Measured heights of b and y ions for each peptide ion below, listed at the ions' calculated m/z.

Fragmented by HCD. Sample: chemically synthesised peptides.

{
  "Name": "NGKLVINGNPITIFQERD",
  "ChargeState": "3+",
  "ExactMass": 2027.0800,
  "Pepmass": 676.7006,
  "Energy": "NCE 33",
  "mz_array": [134.045,172.072,290.146,300.167,347.661,413.251,419.188,455.759,504.285,512.319,547.247,559.796,625.403,694.315,741.427,796.468,807.400,908.447,910.510,1021.531,1118.584],
  "intensity_array": [98,50,59,51,39,87,73,99,46,143,164,96,107,484,109,80,288,999,309,135,218],
  "ion": ["y1","b2","y2","b3","y5^2+","b4","y3","b9^2+","b10^2+","b5","y4","y9^2+","b6","y5","b14^2+","b8","y6","y7","b9","y8","y9"]
}

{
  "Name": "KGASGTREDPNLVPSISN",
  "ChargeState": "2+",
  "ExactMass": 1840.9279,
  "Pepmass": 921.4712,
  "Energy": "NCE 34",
  "mz_array": [133.061,220.093,333.177,451.720,517.262,557.268,613.810,616.330,663.344,902.433,1226.612,1325.681],
  "intensity_array": [60,232,123,85,999,423,683,87,406,887,291,633],
  "ion": ["y1","y2","y3","b9^2+","y5","b11^2+","b12^2+","y6","b13^2+","b9","b12","b13"]
}

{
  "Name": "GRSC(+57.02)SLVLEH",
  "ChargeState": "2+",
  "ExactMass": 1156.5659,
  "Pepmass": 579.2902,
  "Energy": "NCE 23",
  "mz_array": [156.077,285.119,398.203,437.234,497.272,661.309,760.377,873.461,1002.504],
  "intensity_array": [684,209,160,31,55,54,252,334,999],
  "ion": ["y1","y2","y3","b8^2+","y4","b6","b7","b8","b9"]
}

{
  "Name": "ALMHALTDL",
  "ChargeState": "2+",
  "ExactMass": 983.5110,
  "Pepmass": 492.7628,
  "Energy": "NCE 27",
  "mz_array": [132.102,185.128,247.129,319.178,348.177,369.702,427.215,453.228,457.244,461.261,524.265,532.298,637.349,738.397,800.397,853.424,913.481],
  "intensity_array": [641,156,570,13,102,30,145,195,11,13,354,17,510,350,177,999,18],
  "ion": ["y1","b2","y2","b6^2+","y3","b7^2+","b8^2+","b4","y8^2+","y4","b5","y5","b6","b7","y7","b8","y8"]
}

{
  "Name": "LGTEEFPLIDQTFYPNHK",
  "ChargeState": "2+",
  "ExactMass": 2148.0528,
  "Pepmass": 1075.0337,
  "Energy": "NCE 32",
  "mz_array": [147.113,171.113,272.160,284.172,398.215,401.203,495.267,530.246,575.270,631.812,658.331,677.314,688.354,736.880,774.367,805.399,810.414,874.936,887.451,906.447,1000.535,1018.492,1034.505,1115.562,1149.532,1262.616,1344.668,1375.700,1472.753,1491.737,1619.822,1654.800,1748.864],
  "intensity_array": [25,40,100,175,58,97,999,220,9,15,311,173,10,192,55,135,90,7,80,127,55,59,171,20,378,163,49,85,983,10,135,7,34],
  "ion": ["y1","b2","b3","y2","y3","b4","y4","b5","y9^2+","y10^2+","y5","b6","y11^2+","y12^2+","b7","y6","y13^2+","y14^2+","b8","y7","b9","y17^2+","y8","b10","y9","y10","b12","y11","y12","b13","y13","b14","y14"]
}